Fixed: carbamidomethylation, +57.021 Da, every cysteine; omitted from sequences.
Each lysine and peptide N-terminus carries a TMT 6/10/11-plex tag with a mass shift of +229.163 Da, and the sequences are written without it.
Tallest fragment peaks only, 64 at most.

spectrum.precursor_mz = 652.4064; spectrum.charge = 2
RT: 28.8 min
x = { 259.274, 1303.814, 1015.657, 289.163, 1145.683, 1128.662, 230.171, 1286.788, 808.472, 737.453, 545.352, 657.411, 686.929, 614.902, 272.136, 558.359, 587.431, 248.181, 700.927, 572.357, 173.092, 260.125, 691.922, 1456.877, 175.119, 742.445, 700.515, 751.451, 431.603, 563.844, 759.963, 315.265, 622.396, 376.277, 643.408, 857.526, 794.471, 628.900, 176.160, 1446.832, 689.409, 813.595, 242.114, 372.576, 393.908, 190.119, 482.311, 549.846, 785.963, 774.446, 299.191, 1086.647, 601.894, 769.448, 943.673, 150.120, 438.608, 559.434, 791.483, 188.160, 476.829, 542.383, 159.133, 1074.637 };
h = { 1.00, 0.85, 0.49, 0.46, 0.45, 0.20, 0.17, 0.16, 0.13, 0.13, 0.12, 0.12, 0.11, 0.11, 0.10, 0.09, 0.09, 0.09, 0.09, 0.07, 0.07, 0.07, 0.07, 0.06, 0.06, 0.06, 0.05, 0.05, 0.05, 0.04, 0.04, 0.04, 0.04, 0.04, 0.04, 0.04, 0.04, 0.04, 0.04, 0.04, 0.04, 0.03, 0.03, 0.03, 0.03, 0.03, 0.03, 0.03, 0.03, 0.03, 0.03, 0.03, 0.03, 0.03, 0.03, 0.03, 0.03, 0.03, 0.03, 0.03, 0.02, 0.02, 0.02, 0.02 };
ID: KLISDNR
Match probability: 99%
Modifications: only the fixed ones | Monoisotopic mass: 1302.8025 Da | Mass error: -3.3 ppm | Bonds covered: 5 of 6 | Source protein: Uncharacterized protein YxbC (yxbC, P46327) | Position in protein: 255-261 | Organism: Bacillus subtilis | Order not fixed by the main ion series: S4-D5
Matched peaks: y1+ at 175.119 | cleaved tag at 230.171 | y2-NH3+ at 272.136 | y2+ at 289.163 | a1+ at 559.434 | b1+ at 587.431 | precursor-H2O++ at 643.408 | b2+ at 700.515 | b3+ at 813.595 | b5+ at 1015.657 | precursor+ at 1303.814

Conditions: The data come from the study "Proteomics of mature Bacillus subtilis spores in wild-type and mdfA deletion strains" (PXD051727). The biological material was derived from Bacillus subtilis PY79. Recorded for this sample: strain: PY79; material: mature spores; extract: high pH reversed-phase peptide fraction; fraction: 6. Protein cleavage by trypsin. Instrument = Orbitrap Fusion.